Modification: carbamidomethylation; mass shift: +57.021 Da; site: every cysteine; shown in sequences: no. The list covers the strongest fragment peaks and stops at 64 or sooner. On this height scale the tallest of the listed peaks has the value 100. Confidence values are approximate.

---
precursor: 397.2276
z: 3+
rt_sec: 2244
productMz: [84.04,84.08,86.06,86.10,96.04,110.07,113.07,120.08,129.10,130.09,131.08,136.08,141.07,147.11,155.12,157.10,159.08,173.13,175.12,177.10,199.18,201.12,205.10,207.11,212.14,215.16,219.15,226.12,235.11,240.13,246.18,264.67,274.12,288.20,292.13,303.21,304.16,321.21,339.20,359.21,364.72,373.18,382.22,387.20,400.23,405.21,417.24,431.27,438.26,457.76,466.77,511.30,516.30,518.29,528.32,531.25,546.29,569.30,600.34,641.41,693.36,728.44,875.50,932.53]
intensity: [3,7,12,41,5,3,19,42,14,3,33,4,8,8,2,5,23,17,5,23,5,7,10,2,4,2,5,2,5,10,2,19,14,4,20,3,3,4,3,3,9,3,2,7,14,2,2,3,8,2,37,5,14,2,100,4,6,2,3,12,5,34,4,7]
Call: GTVGFSLPQRK (prob. 0.99)
Modified residues: none
Calculated monoisotopic mass: 1188.6615 Da
Error: -0.4 ppm
Share of listed intensity explained: 83%
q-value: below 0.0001
Measured neutral mass: 1188.661 Da
Residues whose order the peaks leave open: G1-T2
Assignments: 84.04: immonium Q-NH3, 84.08: immonium K-NH3, 86.10: immonium L/I, 120.08: immonium F, 129.10: y1-H2O, 130.09: y1-NH3, 131.08: a2, 141.07: b2-H2O, 147.11: y1, 157.10: int(VG), 159.08: b2, 173.13: int(TV-CO), 177.10: int(GF-CO), 201.12: int(TV), 205.10: int(GF), 207.11: int(FS-CO), 226.12: int(PQ), 235.11: int(FS), 240.13: b3-H2O, 264.67: y4++, 274.12: int(GFS-H2O), 292.13: int(GFS), 303.21: y2, 304.16: int(VGF), 321.21: y5++, 339.20: int(LPQ), 364.72: y6++, 382.22: int(PQR), 405.21: int(TVGF), 431.27: y3, 438.26: y7++, 457.76: y8-H2O++, 466.77: y8++, 511.30: y4-NH3, 516.30: y9++, 528.32: y4, 531.25: b6-H2O, 641.41: y5, 728.44: y6, 875.50: y7, 932.53: y8

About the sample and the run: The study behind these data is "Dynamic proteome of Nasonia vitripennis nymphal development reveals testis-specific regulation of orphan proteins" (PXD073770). Taxon: Nasonia vitripennis. Proteins were subjected to digestion with trypsin. Spectra were acquired on Q Exactive HF.